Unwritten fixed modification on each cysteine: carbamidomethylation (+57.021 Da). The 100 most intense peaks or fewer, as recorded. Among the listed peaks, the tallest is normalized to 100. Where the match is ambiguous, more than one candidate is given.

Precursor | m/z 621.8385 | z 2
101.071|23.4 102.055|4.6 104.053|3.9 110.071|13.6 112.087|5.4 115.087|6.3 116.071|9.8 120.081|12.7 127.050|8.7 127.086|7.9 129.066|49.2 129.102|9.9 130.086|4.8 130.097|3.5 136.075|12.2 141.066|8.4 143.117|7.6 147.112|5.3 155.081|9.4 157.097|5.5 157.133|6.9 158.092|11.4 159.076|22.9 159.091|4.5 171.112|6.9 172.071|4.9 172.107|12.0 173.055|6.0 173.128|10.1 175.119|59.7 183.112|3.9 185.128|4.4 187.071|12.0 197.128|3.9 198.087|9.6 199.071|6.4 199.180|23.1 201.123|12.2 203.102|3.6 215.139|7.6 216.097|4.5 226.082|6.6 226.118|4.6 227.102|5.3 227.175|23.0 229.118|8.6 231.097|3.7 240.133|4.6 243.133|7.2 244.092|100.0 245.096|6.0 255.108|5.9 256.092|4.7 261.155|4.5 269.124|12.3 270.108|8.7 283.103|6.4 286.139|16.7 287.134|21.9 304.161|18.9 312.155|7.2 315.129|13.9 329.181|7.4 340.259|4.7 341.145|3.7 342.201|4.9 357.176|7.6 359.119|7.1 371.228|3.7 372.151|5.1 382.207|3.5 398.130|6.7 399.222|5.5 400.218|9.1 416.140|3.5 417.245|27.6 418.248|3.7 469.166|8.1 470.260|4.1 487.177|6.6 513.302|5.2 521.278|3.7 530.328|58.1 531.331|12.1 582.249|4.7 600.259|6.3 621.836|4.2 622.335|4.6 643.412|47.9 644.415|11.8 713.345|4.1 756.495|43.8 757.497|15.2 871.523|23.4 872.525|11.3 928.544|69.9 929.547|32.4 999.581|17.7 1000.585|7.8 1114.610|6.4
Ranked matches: {"AGDAGDLILLER": "firm"}
Elemental formula: C53H91N15O19; Precursor error: +0.7 ppm; Protein match: Bm1694, isoform a (bma-sart-3, A0A0J9XU65); Position in protein: 764-775; Species: Brugia malayi
Fragment ions:
ion	m/z
y1	175.119
y2	304.161
y3	417.245
y4	530.328
y5	643.412
y6	756.495
y7	871.523
y8	928.544
y9	999.581
y10	1114.610
b2	129.066
b3	244.092
b4	315.129
b5	372.151
b6	487.177
b7	600.259
b8	713.345
y1-NH3	158.092
y2-NH3	287.134
y3-NH3	400.218
y4-NH3	513.302
b3-H2O	226.082
b6-H2O	469.166
b7-H2O	582.249
a2	101.071
a3	216.097
precursor++	621.836
internal DA-CO	159.076
internal GD	173.055
internal DA	187.071
internal LI-CO	199.180
internal DL-CO	201.123
internal LE-CO	215.139
internal LI	227.175
internal DL	229.118
internal LE	243.133
internal GDL	286.139
internal LIL	340.259
internal DLI	342.201
internal AGDL	357.176
internal DAGD	359.119
internal GDLI	399.222
imm(E)	102.055
imm(R-NH3)	112.087
b3 iso1	245.096
y3 iso1	418.248
y4 iso1	531.331
precursor++ iso1	622.335
y5 iso1	644.415
y6 iso1	757.497
y7 iso1	872.525
y8 iso1	929.547
y9 iso1	1000.585

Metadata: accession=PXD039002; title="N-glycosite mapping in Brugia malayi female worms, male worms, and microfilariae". Organism: Brugia malayi. Recorded for this sample: material: microfilariae; time: microfilariae; treatment: PNGase F deglycosylation in 18O water; extract: total tryptic peptides (no enrichment). Protein digestion was performed with trypsin. Fragmentation was carried out by HCD, with Q Exactive as the instrument.